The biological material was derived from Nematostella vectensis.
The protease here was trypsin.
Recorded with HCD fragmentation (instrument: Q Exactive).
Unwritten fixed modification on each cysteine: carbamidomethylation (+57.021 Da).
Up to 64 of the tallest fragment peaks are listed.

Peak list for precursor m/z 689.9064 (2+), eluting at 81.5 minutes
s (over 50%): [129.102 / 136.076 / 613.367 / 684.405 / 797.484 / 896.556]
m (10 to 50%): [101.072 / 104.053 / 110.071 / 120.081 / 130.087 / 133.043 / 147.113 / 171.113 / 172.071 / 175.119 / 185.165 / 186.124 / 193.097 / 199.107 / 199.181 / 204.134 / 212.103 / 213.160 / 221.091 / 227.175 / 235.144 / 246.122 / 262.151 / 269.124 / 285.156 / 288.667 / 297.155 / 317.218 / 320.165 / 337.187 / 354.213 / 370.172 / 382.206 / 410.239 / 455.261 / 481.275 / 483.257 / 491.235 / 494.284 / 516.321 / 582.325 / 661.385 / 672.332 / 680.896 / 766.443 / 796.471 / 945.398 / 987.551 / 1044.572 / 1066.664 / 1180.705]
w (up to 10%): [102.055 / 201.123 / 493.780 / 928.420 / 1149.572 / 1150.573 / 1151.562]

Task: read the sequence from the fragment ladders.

From precursor m/z 689.9064 and charge 2+, the neutral mass comes to 1377.798 Da.

The y series is read from the C-terminus and starts from water plus a proton (19.018):
y1 147.113: +128.095 = K
y2 204.134: +57.021 = G
y3 317.218: +113.084 = L/I
y? 613.367: +296.149 = a gap, left open
y? 684.405: +71.038 = A
y? 797.484: +113.079 = L/I
y? 896.556: +99.072 = V
y? 1066.664: +170.108 = a gap, perhaps A + V, or G + L/I
y? 1180.705: +114.041 = N
From the last y ion to the intact peptide (MH+): 198.10 = a gap, perhaps P + T

The b ions, taken from the N-terminus, build up from a proton (1.007):
b2 199.107: +198.100 = a gap, perhaps P + T
b4 370.172: +171.065 = a gap, perhaps G + N
b5 483.257: +113.085 = L/I
b6 582.325: +99.068 = V
b8 766.443: +184.118 = a gap, perhaps A + L/I

Joining the ladders at b 370.172 and y 1066.664: 57.02 = G

Sequence with mass gaps: [198.100]NGLVLA[296.149]LGK. Read L as L or I.

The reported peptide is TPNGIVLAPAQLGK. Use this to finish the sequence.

198.100: TP, 198.100 by calculation
296.149: PAQ, 296.148 by calculation
The peptide's calculated mass is 1377.798 Da.

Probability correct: 99%
Marked peaks: imm(Q) (101.072) | y_1-H2O (129.102) | y_1-NH3 (130.087) | y_1 (147.113) | a_2 (171.113) | internal-NG (172.071) | internal-IV-CO (185.165) | y_2-H2O (186.124) | b_2 (199.107) | y_2 (204.134) | internal-PN (212.103) | internal-IV (213.160) | internal-PNG (269.124) | a_3 (285.156) | internal-PAQ (297.155) | y_3 (317.218) | b_4 (370.172) | internal-PNGI (382.206) | internal-PAQL (410.239) | a_5 (455.261) | internal-PNGIV (481.275) | b_5 (483.257) | b_6 (582.325) | y_6 (613.367) | precursor-H2O^2 (680.896) | y_7 (684.405) | b_8 (766.443) | y_8 (797.484) | y_9 (896.556) | y_11 (1066.664) | y_12 (1180.705)